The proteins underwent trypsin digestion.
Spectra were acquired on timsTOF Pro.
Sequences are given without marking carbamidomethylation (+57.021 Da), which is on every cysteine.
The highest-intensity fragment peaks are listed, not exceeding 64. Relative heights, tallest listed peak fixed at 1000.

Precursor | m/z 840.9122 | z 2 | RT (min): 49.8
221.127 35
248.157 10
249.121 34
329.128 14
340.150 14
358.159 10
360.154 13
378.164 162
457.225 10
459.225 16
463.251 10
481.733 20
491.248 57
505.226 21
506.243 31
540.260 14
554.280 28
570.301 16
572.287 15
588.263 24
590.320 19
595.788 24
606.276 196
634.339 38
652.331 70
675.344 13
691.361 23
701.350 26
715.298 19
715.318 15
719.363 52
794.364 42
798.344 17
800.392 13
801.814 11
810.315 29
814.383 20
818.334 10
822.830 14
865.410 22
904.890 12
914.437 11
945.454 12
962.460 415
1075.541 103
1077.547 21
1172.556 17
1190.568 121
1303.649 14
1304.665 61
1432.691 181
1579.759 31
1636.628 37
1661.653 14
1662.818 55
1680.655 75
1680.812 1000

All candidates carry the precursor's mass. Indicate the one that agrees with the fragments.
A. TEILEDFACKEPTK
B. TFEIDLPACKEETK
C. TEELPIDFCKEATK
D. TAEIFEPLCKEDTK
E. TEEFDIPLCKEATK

B

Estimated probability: 99%
Fragment assignments: y2 at 248.157, y4 at 506.243, y5 at 634.339, y6 at 794.364, y7 at 865.410, y8 at 962.460, y8 2+ at 481.733, y9 at 1075.541, y10 at 1190.568, y10 2+ at 595.788, y11 at 1303.649, y11 2+ at 652.331, y12 at 1432.691, y13 at 1579.759, b2 at 249.121, b3 at 378.164, b4 at 491.248, b5 at 606.276, b6 at 719.363, y10-H2O at 1172.556, b3-H2O at 360.154, b5-H2O at 588.263, b6-H2O at 701.350, a2 at 221.127, a4 at 463.251, a6 at 691.361, precursor at 1680.812, PAC internal at 329.128, EID-H2O internal at 340.150, EID internal at 358.159, FEID internal at 505.226